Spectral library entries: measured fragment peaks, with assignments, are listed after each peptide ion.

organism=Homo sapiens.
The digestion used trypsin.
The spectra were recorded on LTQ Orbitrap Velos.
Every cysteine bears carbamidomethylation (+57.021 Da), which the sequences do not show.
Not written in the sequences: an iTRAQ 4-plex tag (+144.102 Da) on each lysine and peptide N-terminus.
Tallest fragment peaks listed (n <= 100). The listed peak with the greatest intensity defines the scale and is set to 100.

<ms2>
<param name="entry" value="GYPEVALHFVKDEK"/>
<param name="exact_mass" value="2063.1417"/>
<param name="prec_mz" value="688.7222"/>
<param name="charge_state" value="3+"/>
<mz>110.0708 120.0802 136.0751 145.1074 159.0912 163.1179 174.1342 175.1185 183.1487 199.1074 202.1298 211.1426 223.1548 227.1018 228.1817 251.1496 257.1394 285.1348 291.2141 301.1976 326.1700 337.1982 350.2253 364.2230 365.1929 388.2640 397.2061 402.2454 404.2439 404.2943 410.2334 420.2568 436.7335 453.7771 469.2942 477.7676 482.2941 487.2984 491.7656 492.2699 496.3073 506.2706 507.2845 509.3219 510.2871 526.3093 527.3107 533.8120 535.2822 541.3015 561.6475 563.2970 565.8057 567.3203 575.2913 576.8198 579.8060 591.2877 595.8401 619.3552 622.3143 629.3392 634.3670 646.3605 647.3523 652.3839 662.3619 663.3770 682.7193 690.3528 690.8737 727.4402 727.8858 735.3995 737.4359 761.3931 765.4365 771.4265 778.4288 794.4171 801.9543 807.4790 809.3825 822.9493 841.9721 845.4474 846.4714 849.4783 850.4827 874.4778 896.4744 906.5461 909.5055 932.0128 960.5230 1053.6162 1190.6750 1280.7115 1303.7604 1374.8043</mz>
<I>95 14 16 23 6 52 21 9 9 8 65 6 5 26 9 9 6 8 79 6 19 56 10 19 79 12 22 35 9 5 8 100 7 19 6 12 10 8 15 16 5 42 12 7 10 6 64 10 30 12 9 7 5 10 6 11 17 51 67 9 9 7 14 7 14 21 10 8 8 48 10 7 6 7 25 90 7 14 5 7 8 44 7 29 7 6 6 7 80 54 6 45 7 7 30 23 33 14 12 7</I>
<assignment>"imm H" "imm F" "imm Y" "tag ion" "" "" "a1+" "" "" "int(PE-CO)" "b1+" "" "int(LH-CO)" "int(PE)" "" "int(LH)" "int(HF-CO)" "int(HF)" "y1+" "" "int(PEV)" "a2+" "" "" "b2+" "" "int(PEVA)" "y2-H2O+" "y4++" "" "" "y2+" "" "y5++" "" "" "" "int(VKD)" "" "" "" "b8++" "" "" "int(PEVAL)" "" "y6++" "" "y3+" "" "" "a4+" "" "y12+++" "" "" "b9++" "b4+" "y7++" "" "" "b10++" "int(FVKD)" "" "int(PEVALH)" "y8++" "a5+" "" "precursor-H2O+++" "b5+" "" "" "" "" "y10++" "b6+" "b11++" "" "" "" "y11++" "y4+" "" "b12++" "y12-NH3++" "" "a7+" "" "y12++" "b7+" "" "y5+" "" "y13++" "" "y6+" "y7+" "" "y8+" "y9+"</assignment>
</ms2>
Confidence in the match: firm, 99%

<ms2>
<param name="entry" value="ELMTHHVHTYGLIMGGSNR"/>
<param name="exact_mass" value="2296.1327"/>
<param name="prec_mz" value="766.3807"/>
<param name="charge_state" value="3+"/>
<mz>110.0708 136.0755 145.1073 163.1185 166.0602 175.1183 193.1077 195.0870 209.1391 211.1188 220.1072 221.1027 237.1344 239.1129 246.1569 247.1302 272.1343 274.1515 275.1234 291.2137 320.1717 338.1794 340.1383 356.1816 387.2356 425.2336 433.2257 444.4684 444.5214 447.2230 456.1809 459.1962 473.2090 482.7604 490.2352 496.7581 518.2748 529.3077 544.2845 551.2881 556.2827 565.2863 572.2761 575.2912 592.2922 592.8093 593.3109 593.8010 601.3126 604.2535 606.8048 615.8103 619.3225 621.2750 644.3148 653.3206 674.3360 674.8381 683.3455 684.3569 688.3336 689.3325 693.8525 697.3408 703.8389 710.3720 712.3563 716.8448 719.3738 725.8530 728.3853 730.4031 734.3596 738.3712 749.3297 754.3712 756.3807 759.4020 760.3793 762.3864 768.3982 771.3862 773.3954 782.3893 790.9534 839.4520 839.9146 847.4443 865.4450 890.4348 893.4385 904.4644 964.5056 992.5093 1067.5265 1168.5750 1287.6260 1288.6172 1305.6304 1404.6984</mz>
<I>100 3 8 5 3 11 3 6 13 4 2 6 20 18 12 3 2 21 4 4 4 3 4 8 14 2 21 2 60 46 2 3 5 11 22 16 17 2 3 16 3 15 3 5 3 3 3 5 30 4 22 4 22 37 31 13 2 3 4 5 3 4 4 3 2 7 5 7 2 20 19 3 29 21 3 4 50 6 15 3 7 5 4 9 3 2 3 11 16 3 26 41 3 11 18 22 5 5 23 6</I>
<assignment>"imm H" "imm Y" "tag ion" "" "" "y1+" "" "" "int(HV-CO)" "int(TH-CO)" "" "int(TH-H2O)" "int(HV)" "int(TH)" "a1+" "int(HH-CO)" "y2-NH3+" "b1+" "int(HH)" "" "int(VHT-H2O)" "int(VHT)" "" "" "b2+" "" "" "" "" "b6++" "" "int(HTYG)" "y5-NH3+" "" "y5+" "b7++" "b3+" "" "" "" "b8-H2O++" "b8++" "" "" "" "" "" "" "b4-H2O+" "y6-NH3+" "b9-H2O++" "b9++" "b4+" "y6+" "y12-H2O++" "y12++" "" "" "" "" "b10-H2O++" "" "y13-H2O++" "b10++" "" "" "" "b11-H2O++" "" "b11++" "a5+" "" "y7+" "b5-H2O+" "" "" "b5+" "" "precursor-H2O+++" "" "" "y14++" "b12-H2O++" "b12++" "" "" "y15++" "y8+" "a6+" "y16++" "b6+" "y9+" "a7+" "b7+" "y10+" "y11+" "y12-H2O+" "y12-NH3+" "y12+" "y13+"</assignment>
</ms2>
Confidence in the match: firm, 99%

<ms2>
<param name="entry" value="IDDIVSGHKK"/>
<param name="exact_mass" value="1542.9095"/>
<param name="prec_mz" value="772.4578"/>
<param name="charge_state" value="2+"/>
<mz>110.0706 145.1071 163.1179 201.1222 228.1808 230.1975 246.1910 258.1920 291.2133 301.1978 344.1438 373.2182 390.2434 410.2600 416.2614 419.3078 422.7639 428.2715 444.2617 444.5158 444.5900 449.2717 467.2808 470.2342 472.2982 485.2923 486.2413 488.2445 526.3189 528.8387 554.3138 556.3660 561.4069 563.4091 572.3246 573.3329 601.3276 613.3909 625.3884 653.3798 671.3892 672.4014 700.3890 700.4802 722.4501 757.4877 766.4663 799.4888 826.5270 843.5159 844.5216 912.5583 925.5795 943.5881 1056.6757 1171.6891 1286.7158 1399.8083</mz>
<I>4 27 1 1 7 5 2 6 20 5 1 18 2 2 1 3 3 2 4 5 60 2 1 2 2 2 3 100 2 1 4 2 3 33 3 5 16 2 1 3 2 1 4 6 2 8 1 1 1 1 15 1 2 8 2 1 2 3</I>
<assignment>"imm H" "tag ion" "" "" "" "a1+" "" "b1+" "y1+" "" "int(DDI)" "b2+" "" "int(HK)" "" "" "y5++" "" "" "" "" "" "int(GHK)" "b3-H2O+" "y6++" "" "" "b3+" "" "y7++" "int(SGHK)" "" "" "y2+" "" "a4+" "b4+" "" "" "" "" "a5+" "b5+" "" "" "y4+" "" "" "" "" "y5+" "" "y6-H2O+" "y6+" "y7+" "y8+" "y9+" ""</assignment>
</ms2>
Confidence in the match: firm, 99%

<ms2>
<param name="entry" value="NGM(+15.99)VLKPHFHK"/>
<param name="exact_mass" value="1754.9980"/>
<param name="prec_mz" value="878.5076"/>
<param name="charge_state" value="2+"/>
<mz>101.0871 110.0713 145.1078 156.0771 162.1348 163.1190 166.0611 175.1190 207.1246 228.1828 231.1576 235.1192 245.1730 246.1939 257.1394 259.1526 268.1093 273.1691 274.1894 285.1353 289.2120 291.2155 301.1999 302.1622 303.1450 313.1301 316.1742 354.1946 370.2574 371.2154 373.1951 382.1868 386.2880 399.2118 401.2333 404.1830 410.2625 414.2841 422.1938 426.2699 428.2747 438.2590 440.2073 442.2860 444.2240 444.2763 444.4428 444.5311 444.6122 450.1875 463.2101 470.2850 472.2602 481.2510 485.3570 489.3075 491.2529 498.2794 507.3177 519.2449 534.2830 537.2572 540.3057 545.3430 556.2499 559.3412 562.2780 568.3633 568.3899 573.2769 575.3427 583.3727 585.3464 591.8283 610.3768 611.3647 618.8748 620.4020 625.4181 626.3948 654.3810 665.3562 675.3638 677.3650 678.3592 703.4404 710.4129 712.4014 739.4658 791.4470 807.4448 809.4549 832.4797 855.5665 866.5366 883.5623 945.5657 947.5643 1194.7311 1324.7615</mz>
<I>2 20 45 6 8 6 3 8 6 30 7 28 3 7 8 18 2 9 3 12 3 100 28 4 5 3 9 2 5 6 2 9 3 38 2 5 8 6 2 2 68 2 2 4 14 56 11 49 7 5 26 14 2 3 2 3 5 39 2 8 7 9 2 6 3 5 12 2 2 10 44 6 2 3 3 18 3 3 5 2 2 5 3 2 2 4 2 16 10 7 3 53 2 6 2 15 2 2 2 2</I>
<assignment>"" "imm H" "tag ion" "" "" "" "" "" "" "" "a1+" "" "" "" "" "b1+" "" "" "y1-NH3+" "" "" "y1+" "" "" "" "" "b2+" "" "" "" "" "int(PHF)" "" "b3-CH4SO+" "" "" "y2-H2O+" "" "int(HFH)" "" "y2+" "" "" "" "" "" "" "" "" "" "b3+" "" "" "" "int(VLK)" "" "" "b4-CH4SO+" "int(KPH)" "int(PHFH)" "a4+" "" "" "" "" "" "b4+" "" "" "" "y3+" "" "" "" "" "b5-CH4SO+" "" "int(LKPH)" "" "" "int(KPHF)" "" "b5+" "" "" "" "" "y4+" "" "" "" "y5+" "" "" "" "b6-CH4SO+" "" "b6+" "y7+" ""</assignment>
</ms2>
Confidence in the match: firm, 99%

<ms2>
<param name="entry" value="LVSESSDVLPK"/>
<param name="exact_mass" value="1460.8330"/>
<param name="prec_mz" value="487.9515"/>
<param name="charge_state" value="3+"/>
<mz>110.0712 120.0808 136.0754 145.1079 163.1183 169.1343 175.1191 183.1494 185.1648 187.1084 194.6379 195.1122 203.0664 212.1385 216.1814 228.1828 230.1986 240.1341 244.1797 251.1790 255.1460 258.1939 259.1514 272.0874 272.1718 282.1676 291.2153 301.2000 309.1920 315.2148 330.6902 334.6871 348.2354 356.1954 357.2615 369.2253 370.2569 387.2672 388.2679 402.2474 404.3008 413.2265 413.7078 420.2568 426.2851 429.0886 434.2881 437.7516 442.2719 444.3018 444.4395 462.2845 466.2784 468.2771 470.2483 480.6148 483.3442 485.2887 486.2751 498.7851 501.3530 502.7932 505.8001 534.3140 545.3409 555.3273 559.3398 563.3313 567.3370 572.3663 572.8167 573.3370 582.3359 584.3645 590.8466 601.8834 615.8787 621.3333 622.4027 628.3603 630.3832 631.3240 639.8526 641.3989 642.3570 644.3876 657.3612 660.3698 668.3563 690.9352 696.3935 711.3798 729.3928 746.3650 747.4053 844.4161 861.4292 862.4281 864.4156 961.4987</mz>
<I>14 7 3 24 15 2 10 5 2 3 27 2 2 2 2 7 4 2 2 2 3 12 3 3 4 2 55 5 2 3 3 2 3 2 10 5 3 2 100 2 2 3 2 2 5 10 2 2 7 5 2 7 17 4 15 3 2 2 2 3 11 2 2 3 7 7 3 14 4 2 2 24 5 2 3 3 6 2 4 4 2 2 6 3 8 23 3 10 2 2 3 4 7 2 2 8 2 64 2 4</I>
<assignment>"" "" "" "tag ion" "" "" "" "" "" "int(VS)" "y2++" "" "int(SD)" "" "" "" "a1+" "" "" "y3++" "" "b1+" "" "" "" "" "y1+" "" "" "" "" "" "" "" "b2+" "" "y2-H2O+" "" "y2+" "" "" "" "" "" "b3-H2O+" "" "" "" "" "" "" "" "" "" "" "" "y3-H2O+" "" "" "" "y3+" "" "" "" "a4+" "b4-H2O+" "" "" "" "" "" "b4+" "" "" "" "" "" "" "" "" "" "" "" "" "b5-H2O+" "" "" "b5+" "" "" "" "" "b6-H2O+" "" "b6+" "b7-H2O+" "" "b7+" "" "b8+"</assignment>
</ms2>
Confidence in the match: firm, 99%